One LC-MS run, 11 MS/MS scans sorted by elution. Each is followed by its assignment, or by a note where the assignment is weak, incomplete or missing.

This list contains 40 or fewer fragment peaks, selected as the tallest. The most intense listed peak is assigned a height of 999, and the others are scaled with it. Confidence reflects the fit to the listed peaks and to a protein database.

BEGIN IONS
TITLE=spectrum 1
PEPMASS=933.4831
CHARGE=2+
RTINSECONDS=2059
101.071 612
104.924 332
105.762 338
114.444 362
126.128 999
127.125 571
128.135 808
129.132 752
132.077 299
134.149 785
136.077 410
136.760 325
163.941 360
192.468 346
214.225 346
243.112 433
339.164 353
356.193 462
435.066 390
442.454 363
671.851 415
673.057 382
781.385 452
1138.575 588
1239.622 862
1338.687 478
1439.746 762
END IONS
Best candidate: LNQATVTSNRPGLFYGQ
Confidence in the match: strong, 85%
Calculated monoisotopic mass: 1864.9432 Da
Error: +4.5 ppm
Cleavage: one end was not made by the enzyme
Matched peaks: 1239.622 is b12 | 1439.746 is y13 | 101.071 is immonium Q | 1138.575 is y10 | 1338.687 is y12 | 356.193 is b3 | 781.385 is y7 | 136.077 is immonium Y | 339.164 is b3-NH3

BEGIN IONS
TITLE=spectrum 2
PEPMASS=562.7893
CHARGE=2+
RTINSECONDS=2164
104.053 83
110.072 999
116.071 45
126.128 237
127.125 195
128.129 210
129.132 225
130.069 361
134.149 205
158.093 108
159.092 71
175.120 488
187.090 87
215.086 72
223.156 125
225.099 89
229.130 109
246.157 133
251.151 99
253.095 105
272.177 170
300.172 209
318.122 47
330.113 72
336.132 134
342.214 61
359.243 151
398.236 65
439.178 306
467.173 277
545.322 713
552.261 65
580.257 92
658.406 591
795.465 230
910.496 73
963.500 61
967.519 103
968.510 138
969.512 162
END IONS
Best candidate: (+26.02)-MGDHLWIAR
Confidence in the match: strong, 90%
Calculated monoisotopic mass: 1123.5597 Da
Error: +3.9 ppm
Matched peaks: 110.072 is immonium H | 545.322 is y4 | 658.406 is y5 | 175.120 is y1 | 130.069 is a1 | 439.178 is a4 | 467.173 is b4 | 795.465 is y6 | 300.172 is internal LW | 272.177 is internal LW-CO | 359.243 is y3 | 246.157 is y2 | 223.156 is internal HL-CO | 229.130 is y2-NH3 | 158.093 is y1-NH3 | 253.095 is internal DH | 967.519 is y8 | 251.151 is internal HL | 580.257 is b5 | 225.099 is internal DH-CO | 187.090 is a2 | 104.053 is immonium M | 910.496 is y7 | 330.113 is b3 | 215.086 is b2 | 159.092 is immonium W | 552.261 is a5 | 398.236 is y6^2+ | 342.214 is y3-NH3

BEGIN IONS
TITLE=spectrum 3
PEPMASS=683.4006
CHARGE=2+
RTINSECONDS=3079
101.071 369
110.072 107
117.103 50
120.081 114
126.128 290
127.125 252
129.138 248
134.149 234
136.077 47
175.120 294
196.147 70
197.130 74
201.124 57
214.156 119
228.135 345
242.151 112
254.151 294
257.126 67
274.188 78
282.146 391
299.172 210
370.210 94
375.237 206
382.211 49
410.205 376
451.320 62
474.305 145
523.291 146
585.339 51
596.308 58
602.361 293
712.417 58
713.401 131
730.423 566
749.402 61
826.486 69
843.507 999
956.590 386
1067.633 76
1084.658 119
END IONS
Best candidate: Q(-17.03)AVQILQQVTVR
Confidence in the match: weak, 40%
Close rivals: QAVQ(-17.03)ILQQVTVR (very weak, 35%)
Same sequence; the site is what is uncertain.
Matched peaks, taking the likeliest candidate: 843.507 is y7 | 730.423 is y6 | 282.146 is b3 | 956.590 is y8 | 410.205 is b4 | 101.071 is immonium Q | 228.135 is internal VQ | 175.120 is y1 | 254.151 is a3 | 602.361 is y5 | 299.172 is internal AVQ | 375.237 is y3 | 523.291 is b5 | 474.305 is y4 | 713.401 is y6-NH3 | 1084.658 is y9 | 214.156 is internal QI-CO | 242.151 is internal QI | 370.210 is internal LQQ | 274.188 is y2 | 1067.633 is y9-NH3 | 826.486 is y7-NH3 | 257.126 is internal QQ | 712.417 is y6-H2O | 201.124 is internal VT | 585.339 is y5-NH3 | 382.211 is a4

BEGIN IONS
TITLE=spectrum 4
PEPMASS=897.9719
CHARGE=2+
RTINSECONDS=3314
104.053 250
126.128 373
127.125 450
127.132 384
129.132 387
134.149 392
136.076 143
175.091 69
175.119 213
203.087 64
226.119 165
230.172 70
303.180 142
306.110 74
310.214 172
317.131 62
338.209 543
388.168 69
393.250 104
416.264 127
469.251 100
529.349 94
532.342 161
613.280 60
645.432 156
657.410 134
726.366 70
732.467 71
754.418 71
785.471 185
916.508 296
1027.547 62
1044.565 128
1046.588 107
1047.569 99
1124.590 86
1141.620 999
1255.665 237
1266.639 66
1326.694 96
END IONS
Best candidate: Q(-17.03)LIMANPQMQQLIQR
Confidence in the match: moderate, 70%
Matched peaks: 1141.620 is y9 | 338.209 is b3 | 916.508 is y7 | 104.053 is immonium M | 1255.665 is y10 | 175.119 is y1 | 785.471 is y6 | 310.214 is a3 | 226.119 is internal PQ | 303.180 is y2 | 657.410 is y5 | 1044.565 is y8 | 416.264 is y3 | 469.251 is b4 | 1326.694 is y11 | 529.349 is y4 | 1124.590 is y9-NH3 | 726.366 is internal PQMQQL | 175.091 is internal MA-CO | 388.168 is internal QMQ | 203.087 is internal MA | 1027.547 is y8-NH3 | 317.131 is internal MAN | 613.280 is internal PQMQQ

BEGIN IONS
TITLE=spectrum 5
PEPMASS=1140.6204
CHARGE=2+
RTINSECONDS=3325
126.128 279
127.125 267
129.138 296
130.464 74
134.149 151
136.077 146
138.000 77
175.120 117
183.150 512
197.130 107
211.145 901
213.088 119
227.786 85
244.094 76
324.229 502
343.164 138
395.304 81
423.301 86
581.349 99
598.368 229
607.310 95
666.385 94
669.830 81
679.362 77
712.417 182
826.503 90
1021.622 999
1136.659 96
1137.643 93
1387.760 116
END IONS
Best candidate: PLLVQDVESYDPVLNPVLNR
Confidence in the match: strong, 90%
Calculated monoisotopic mass: 2279.2161 Da
Error: +4.4 ppm
Cleavage: one end was not made by the enzyme
Matched peaks: 1021.622 is y9 | 211.145 is b2 | 183.150 is a2 | 324.229 is b3 | 598.368 is y5 | 712.417 is y6 | 136.077 is immonium Y | 343.164 is internal VQD | 213.088 is internal DP | 175.120 is y1 | 197.130 is internal PV | 581.349 is y5-NH3 | 1136.659 is y10 | 666.385 is b6 | 423.301 is b4 | 395.304 is a4 | 244.094 is internal QD

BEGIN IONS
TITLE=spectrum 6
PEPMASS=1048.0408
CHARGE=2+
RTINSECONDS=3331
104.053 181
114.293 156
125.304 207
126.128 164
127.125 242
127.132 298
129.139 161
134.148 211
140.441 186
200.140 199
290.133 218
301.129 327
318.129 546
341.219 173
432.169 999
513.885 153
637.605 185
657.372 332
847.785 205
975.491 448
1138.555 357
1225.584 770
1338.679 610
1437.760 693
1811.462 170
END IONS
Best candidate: MWNLIVLSYGSSSPALSNR
Confidence in the match: strong, 90%
Calculated monoisotopic mass: 2094.0568 Da
Error: +4.9 ppm
Matched peaks: 432.169 is b3 | 1225.584 is y12 | 1437.760 is y14 | 1338.679 is y13 | 318.129 is b2 | 975.491 is y10 | 1138.555 is y11 | 657.372 is y6 | 301.129 is internal WN | 290.133 is a2 | 104.053 is immonium M | 341.219 is internal NLI

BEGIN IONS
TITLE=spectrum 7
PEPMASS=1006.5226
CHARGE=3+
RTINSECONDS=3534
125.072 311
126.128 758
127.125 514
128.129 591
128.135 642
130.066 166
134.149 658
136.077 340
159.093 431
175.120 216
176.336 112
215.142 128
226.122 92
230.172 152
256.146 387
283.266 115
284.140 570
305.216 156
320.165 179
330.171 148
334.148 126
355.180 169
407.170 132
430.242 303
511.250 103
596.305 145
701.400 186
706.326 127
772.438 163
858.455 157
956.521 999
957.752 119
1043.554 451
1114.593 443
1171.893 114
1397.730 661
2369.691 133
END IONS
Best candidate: VGYWAEGLTLDTSIIPWASPSAGTLPASR picked at isotope +1
Confidence in the match: strong, 90%
Calculated monoisotopic mass: 3015.5342 Da
Matched peaks: 956.521 is y10 | 1397.730 is y14 | 284.140 is internal PW | 1043.554 is y11 | 1114.593 is y12 | 159.093 is immonium W | 256.146 is internal PW-CO | 136.077 is immonium Y | 430.242 is y4 | 175.120 is y1 | 701.400 is y7 | 320.165 is b3 | 355.180 is internal PWA | 772.438 is y8 | 330.171 is internal TLD | 215.142 is internal LT | 706.326 is b6

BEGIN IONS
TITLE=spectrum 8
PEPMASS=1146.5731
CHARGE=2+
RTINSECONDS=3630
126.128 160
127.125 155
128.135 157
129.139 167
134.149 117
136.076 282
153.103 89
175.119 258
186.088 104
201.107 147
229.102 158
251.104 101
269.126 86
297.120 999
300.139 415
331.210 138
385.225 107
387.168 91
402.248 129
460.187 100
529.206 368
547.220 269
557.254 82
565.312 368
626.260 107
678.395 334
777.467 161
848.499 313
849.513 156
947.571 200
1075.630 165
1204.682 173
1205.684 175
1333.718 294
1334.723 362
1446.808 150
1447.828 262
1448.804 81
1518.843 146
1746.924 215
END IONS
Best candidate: QGQ(-17.03)YSPMAIEEQVAVIYAGVR
Confidence in the match: moderate, 65%
Close rivals: Q(-17.03)GQYSPMAIEEQVAVIYAGVR (very weak, 10%)
Same sequence; the site is what is uncertain.
Matched peaks, taking the likeliest candidate: 297.120 is b3 | 300.139 is internal PMA | 529.206 is b5-H2O | 565.312 is y5 | 1334.723 is y12 iso1 | 678.395 is y6 | 848.499 is y8 | 1333.718 is y12 | 136.076 is immonium Y | 547.220 is b5 | 175.119 is y1 | 947.571 is y9 | 1205.684 is y11 iso1 | 1204.682 is y11 | 1075.630 is y10 | 777.467 is y7 | 229.102 is internal PM | 1446.808 is y13 | 201.107 is internal PM-CO | 331.210 is y3 | 402.248 is y4 | 626.260 is b6-H2O | 385.225 is y4-NH3 | 186.088 is b2 | 251.104 is internal YS | 460.187 is b4 | 269.126 is a3

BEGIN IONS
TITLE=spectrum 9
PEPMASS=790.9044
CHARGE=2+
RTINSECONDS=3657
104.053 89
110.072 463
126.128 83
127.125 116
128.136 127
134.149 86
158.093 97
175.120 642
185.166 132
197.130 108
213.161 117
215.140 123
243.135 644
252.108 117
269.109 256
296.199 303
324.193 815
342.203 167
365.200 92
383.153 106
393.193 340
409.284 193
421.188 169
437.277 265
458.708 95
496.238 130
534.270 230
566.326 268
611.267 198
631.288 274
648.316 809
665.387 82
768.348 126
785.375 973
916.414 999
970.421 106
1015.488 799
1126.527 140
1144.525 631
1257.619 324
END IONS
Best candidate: Q(-17.03)LVLEVMHNLMDR
Confidence in the match: moderate, 70%
Matched peaks: 916.414 is y7 | 785.375 is y6 | 324.193 is b3 | 648.316 is y5 | 1015.488 is y8 | 243.135 is internal LE | 175.120 is y1 | 1144.525 is y9 | 110.072 is immonium H | 393.193 is y6^2+ | 1257.619 is y10 | 296.199 is a3 | 631.288 is y5-NH3 | 566.326 is b5 | 437.277 is b4 | 269.109 is internal MH | 534.270 is y4 | 409.284 is a4 | 421.188 is y3 | 342.203 is internal VLE | 1126.527 is y9-H2O | 185.166 is internal LV-CO | 496.238 is internal MHNL | 768.348 is y6-NH3 | 215.140 is internal LE-CO | 252.108 is internal HN | 213.161 is internal LV | 197.130 is a2 | 383.153 is internal MHN | 158.093 is y1-NH3 | 458.708 is y7^2+ | 104.053 is immonium M | 665.387 is b6

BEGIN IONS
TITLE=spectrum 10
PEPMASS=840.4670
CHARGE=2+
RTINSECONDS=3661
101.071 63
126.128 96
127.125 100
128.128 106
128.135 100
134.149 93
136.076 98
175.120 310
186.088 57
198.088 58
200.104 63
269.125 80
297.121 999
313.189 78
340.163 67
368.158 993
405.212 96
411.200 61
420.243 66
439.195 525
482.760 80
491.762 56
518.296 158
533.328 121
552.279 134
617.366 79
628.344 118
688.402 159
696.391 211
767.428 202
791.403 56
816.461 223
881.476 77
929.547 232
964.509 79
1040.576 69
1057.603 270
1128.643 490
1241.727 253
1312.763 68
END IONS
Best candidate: QGQ(-17.03)AALAQLQAVLTER
Confidence in the match: very weak, 30%
Matched peaks: 297.121 is b3 | 368.158 is b4 | 439.195 is b5 | 1128.643 is y10 | 175.120 is y1 | 1057.603 is y9 | 1241.727 is y11 | 929.547 is y8 | 816.461 is y7 | 767.428 is y15-H2O^2+ | 688.402 is y6 | 518.296 is y4 | 552.279 is b6 | 405.212 is y3 | 269.125 is a3 | 617.366 is y5 | 313.189 is internal LAQ | 1040.576 is y9-NH3 | 1312.763 is y12 | 340.163 is a4 | 101.071 is a1 | 200.104 is internal AQ | 411.200 is a5 | 186.088 is b2

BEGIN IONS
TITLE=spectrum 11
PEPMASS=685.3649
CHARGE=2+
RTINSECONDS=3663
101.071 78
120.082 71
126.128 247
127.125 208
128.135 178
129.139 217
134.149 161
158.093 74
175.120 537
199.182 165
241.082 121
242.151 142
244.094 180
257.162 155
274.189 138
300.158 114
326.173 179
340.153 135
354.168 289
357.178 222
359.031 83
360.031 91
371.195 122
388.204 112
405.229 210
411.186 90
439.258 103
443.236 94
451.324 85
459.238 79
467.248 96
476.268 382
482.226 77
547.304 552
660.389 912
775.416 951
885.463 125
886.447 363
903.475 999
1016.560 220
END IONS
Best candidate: Q(-17.03)EIIQDLAAMVR
Confidence in the match: moderate, 70%
Matched peaks: 903.475 is y8 | 775.416 is y7 | 660.389 is y6 | 547.304 is y5 | 175.120 is y1 | 476.268 is y4 | 886.447 is y8-NH3 | 354.168 is b3 | 357.178 is internal IQD | 1016.560 is y9 | 405.229 is y3 | 244.094 is internal QD | 326.173 is a3 | 257.162 is y2-NH3 | 242.151 is internal IQ | 274.189 is y2 | 885.463 is y8-H2O | 371.195 is internal DLAA | 241.082 is b2 | 300.158 is internal DLA | 439.258 is a4 | 467.248 is b4 | 443.236 is y8-H2O^2+ | 459.238 is y4-NH3 | 101.071 is immonium Q | 158.093 is y1-NH3

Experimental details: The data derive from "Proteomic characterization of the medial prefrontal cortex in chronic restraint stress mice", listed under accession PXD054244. Material from Mus musculus was analysed. Chronic restraint stress was used to model depression in mice, and proteins of the medial prefrontal cortex were compared between stressed and control mice by TMT-labelled quantitative proteomics. Differential proteins were analysed for functional enrichment, pointing to synaptic function, autophagy and Wnt2b/beta-catenin signalling. Experimental condition: material: medial prefrontal cortex. Protease used: trypsin. Spectra from Orbitrap Fusion Lumos.